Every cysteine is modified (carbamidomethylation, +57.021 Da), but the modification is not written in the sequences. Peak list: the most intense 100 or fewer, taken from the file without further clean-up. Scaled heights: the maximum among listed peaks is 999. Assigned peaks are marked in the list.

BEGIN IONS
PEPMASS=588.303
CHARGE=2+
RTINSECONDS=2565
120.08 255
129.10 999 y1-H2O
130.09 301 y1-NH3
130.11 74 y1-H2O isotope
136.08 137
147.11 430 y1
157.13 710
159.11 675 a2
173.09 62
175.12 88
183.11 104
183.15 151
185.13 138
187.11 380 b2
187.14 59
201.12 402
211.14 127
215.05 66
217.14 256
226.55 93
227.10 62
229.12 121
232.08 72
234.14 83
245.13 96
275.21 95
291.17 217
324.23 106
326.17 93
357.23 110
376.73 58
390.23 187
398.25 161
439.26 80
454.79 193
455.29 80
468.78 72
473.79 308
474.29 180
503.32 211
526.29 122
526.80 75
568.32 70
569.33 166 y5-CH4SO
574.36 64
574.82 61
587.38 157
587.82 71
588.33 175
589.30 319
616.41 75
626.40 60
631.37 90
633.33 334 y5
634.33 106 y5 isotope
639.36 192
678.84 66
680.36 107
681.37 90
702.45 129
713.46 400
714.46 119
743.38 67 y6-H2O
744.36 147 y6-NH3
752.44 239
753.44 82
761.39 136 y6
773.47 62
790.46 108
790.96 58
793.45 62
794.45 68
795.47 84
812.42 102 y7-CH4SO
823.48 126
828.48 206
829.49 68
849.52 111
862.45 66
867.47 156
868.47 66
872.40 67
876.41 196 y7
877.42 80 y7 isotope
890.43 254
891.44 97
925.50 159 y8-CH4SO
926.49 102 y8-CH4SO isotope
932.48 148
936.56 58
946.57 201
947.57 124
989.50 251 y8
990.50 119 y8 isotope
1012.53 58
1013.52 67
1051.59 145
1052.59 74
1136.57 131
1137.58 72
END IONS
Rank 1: SVLDQPEM[Oxidation]LK (confidence 0.99)
Modified residues: oxidation on M8
Monoisotopic mass: 1174.5904 Da
Explained intensity: 31%
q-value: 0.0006
Precursor neutral mass: 1174.591 Da
Probably mixed in: EALRYGAEVFHTLKK [z=3] - y2 275.21, y5 626.40, y6 773.47, b8 890.43, b10 1136.57

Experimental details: Species of origin: Fervidobacterium pennivorans DSM 9078. Recorded for this sample: strain: DSM 9078; genome: CP003260. Protease: trypsin. Acquisition was done on Orbitrap Exploris 480.